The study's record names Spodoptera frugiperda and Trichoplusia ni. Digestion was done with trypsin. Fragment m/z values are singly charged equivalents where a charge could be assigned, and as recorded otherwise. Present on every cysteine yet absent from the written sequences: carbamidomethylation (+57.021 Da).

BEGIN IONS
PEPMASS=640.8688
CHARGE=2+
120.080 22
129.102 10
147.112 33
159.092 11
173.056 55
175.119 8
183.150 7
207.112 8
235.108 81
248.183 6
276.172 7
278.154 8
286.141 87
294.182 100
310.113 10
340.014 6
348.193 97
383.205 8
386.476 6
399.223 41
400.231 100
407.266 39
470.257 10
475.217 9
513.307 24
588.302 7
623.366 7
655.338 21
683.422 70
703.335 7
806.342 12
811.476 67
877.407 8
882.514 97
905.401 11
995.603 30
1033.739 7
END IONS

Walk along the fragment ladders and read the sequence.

Neutral mass 1279.723 Da (precursor m/z 640.8688, 2+).

From a start of water plus a proton (19.018), the y ions read from the C-terminal end:
y1 175.119: +156.101 = R
y3 400.231: +225.112 = a gap, perhaps P + Q
y4 513.307: +113.076 = L/I
y6 683.422: +170.115 = a gap, perhaps A + V, or G + L/I
y7 811.476: +128.054 = Q
y8 882.514: +71.038 = A
y9 995.603: +113.089 = L/I
Subtracting the last y ion from MH+: 285.13 = a gap, perhaps E + R

b ladder, starting at 1.007 for a proton, read from the N-terminus:
b 173.056: +172.049 = a gap, perhaps D + G
b 286.141: +113.085 = L/I
b 399.223: +113.082 = L/I
b 470.257: +71.034 = A
b 655.338: +185.081 = a gap, perhaps A + N, or G + Q

Across the two ladders, b 655.338 to the complement of y 683.422: 57.02 = G
Across the two ladders, b 655.338 to the complement of y 513.307: 113.09 = L/I

Result: <gap 172.049>LLAQGLL<gap 225.112>R, incomplete where a mass is shown. Mass does not tell L from I, so L stands for either.

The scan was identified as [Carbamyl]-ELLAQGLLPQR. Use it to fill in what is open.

- [Carbamyl]-E: calculated 172.048, observed 172.049
- PQ: calculated 225.111, observed 225.112
Peptide mass: 1279.725 Da (calculated).

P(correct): 0.90
Peak annotations:
m/z 173.056: b1
m/z 175.119: y1
m/z 286.141: b2
m/z 383.205: y3-17
m/z 399.223: b3
m/z 400.231: y3
m/z 470.257: b4
m/z 513.307: y4
m/z 655.338: b6
m/z 683.422: y6
m/z 811.476: y7
m/z 882.514: y8
m/z 995.603: y9